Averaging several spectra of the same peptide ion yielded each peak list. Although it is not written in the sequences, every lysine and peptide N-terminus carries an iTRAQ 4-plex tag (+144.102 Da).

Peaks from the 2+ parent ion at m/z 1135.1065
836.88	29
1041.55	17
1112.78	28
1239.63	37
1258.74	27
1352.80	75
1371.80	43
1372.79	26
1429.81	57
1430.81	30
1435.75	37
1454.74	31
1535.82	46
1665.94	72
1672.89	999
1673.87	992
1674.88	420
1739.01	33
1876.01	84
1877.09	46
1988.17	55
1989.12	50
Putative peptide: HLSDPFGNNLLTVIAGTAER - 90%
Mods: only the fixed ones
Elemental formula: C97[13C]3H161N28[15N]O31
Calculated monoisotopic mass: 2268.1984 Da
Explained intensity: 76%
Protein's organism: Arabidopsis thaliana
Interpreted peaks: 836.88: y16++ | 1239.63: b10 | 1352.80: b11 | 1371.80: y13 | 1372.79: y13 isotope | 1435.75: b12-H2O | 1535.82: b13-NH3 | 1665.94: b14 | 1672.89: y16 | 1673.87: y16 isotope | 1988.17: y19 | 1989.12: y19 isotope

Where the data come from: The sample was prepared from Arabidopsis thaliana. Precursor fragmentation: CID. Fragment masses are of low resolution, good to about 0.5 m/z.